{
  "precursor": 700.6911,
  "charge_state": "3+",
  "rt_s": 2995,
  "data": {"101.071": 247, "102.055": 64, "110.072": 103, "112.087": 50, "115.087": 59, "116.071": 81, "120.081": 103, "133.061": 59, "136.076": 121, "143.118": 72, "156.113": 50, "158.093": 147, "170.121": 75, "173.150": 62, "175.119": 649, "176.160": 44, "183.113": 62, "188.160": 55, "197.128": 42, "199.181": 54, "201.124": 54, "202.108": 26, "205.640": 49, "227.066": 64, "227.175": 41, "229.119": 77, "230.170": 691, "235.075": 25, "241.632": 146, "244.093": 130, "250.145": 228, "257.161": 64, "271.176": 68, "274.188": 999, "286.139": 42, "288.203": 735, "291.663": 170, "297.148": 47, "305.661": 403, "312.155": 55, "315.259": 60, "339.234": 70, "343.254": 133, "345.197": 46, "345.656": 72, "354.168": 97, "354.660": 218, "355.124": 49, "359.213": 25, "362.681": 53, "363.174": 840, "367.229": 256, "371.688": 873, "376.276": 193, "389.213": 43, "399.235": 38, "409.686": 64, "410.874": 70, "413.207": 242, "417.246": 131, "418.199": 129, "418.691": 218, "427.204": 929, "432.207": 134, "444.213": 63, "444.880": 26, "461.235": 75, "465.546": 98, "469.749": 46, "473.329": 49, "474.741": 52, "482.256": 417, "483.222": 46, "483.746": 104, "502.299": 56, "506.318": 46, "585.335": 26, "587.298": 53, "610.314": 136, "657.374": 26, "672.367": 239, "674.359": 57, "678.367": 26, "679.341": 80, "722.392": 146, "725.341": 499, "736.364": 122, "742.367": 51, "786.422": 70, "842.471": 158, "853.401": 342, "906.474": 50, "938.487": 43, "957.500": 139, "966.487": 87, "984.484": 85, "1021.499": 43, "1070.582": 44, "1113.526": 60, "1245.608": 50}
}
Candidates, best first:
#1 (tmt)-HDQDQLLDGISM(ox)LDVR (99%)
Modified residues: a TMT 6/10/11-plex tag on the N-terminus and oxidation on M12 | Elemental formula: C85[13C]4H147N24[15N]O31S | Calculated monoisotopic mass: 2099.0520 Da | Precursor mass error: -0.3 ppm | Backbone bonds with an ion: 13 of 15 | Measured neutral mass: 2099.051 Da | Stretches of unproven order: G9-I10, S11-M12
Identified fragments:
- 101.07: imm(Q)
- 110.07: imm(H)
- 112.09: imm(R-17)
- 158.09: y1-17
- 175.12: y1
- 183.11: internal IS-18
- 199.18: internal LL-28
- 201.12: internal IS
- 227.18: internal LL
- 229.12: internal LD
- 230.17: whole tag
- 235.08: internal SM(ox)
- 241.63: b2(2+)
- 244.09: internal DQ
- 257.16: y2-17
- 274.19: y2
- 286.14: internal LDG
- 297.15: b3-17(2+)
- 305.66: b3(2+)
- 339.23: a1
- 354.17: b4-18(2+)
- 354.66: b4-17(2+)
- 363.17: b4(2+)
- 367.23: b1
- 389.21: y3
- 418.20: b5-18(2+)
- 418.69: b5-17(2+)
- 427.20: b5(2+)
- 474.74: b6-18(2+)
- 482.26: b2
- 483.75: b6(2+)
- 502.30: y4
- 585.34: y5-64
- 610.31: b3
- 672.37: y6-64
- 725.34: b4
- 736.36: y6
- 842.47: y8-64
- 853.40: b5
- 906.47: y8
- 938.49: a6
- 957.50: y9-64
- 966.49: b6
- 1021.50: y9
- 1070.58: y10-64
Probable second peptide in the scan: (tmt)-LYTDFDEIR/2 at m/z 700.87, with y2 288.20, y3 417.25, b2 506.32, y5 679.34, b4 722.39, b6 984.48, b7 1113.53

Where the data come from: The biological material was derived from Mus musculus. Sample conditions: strain: C57BL/6 background; material: tibialis anterior muscle; health: mixed: healthy and Duchenne muscular dystrophy models; multiplexed genotypes: wild type, mdx, mdx52 (3 mice each); fraction: IEF fraction 17. Digest: trypsin. These are HCD spectra acquired on Q Exactive.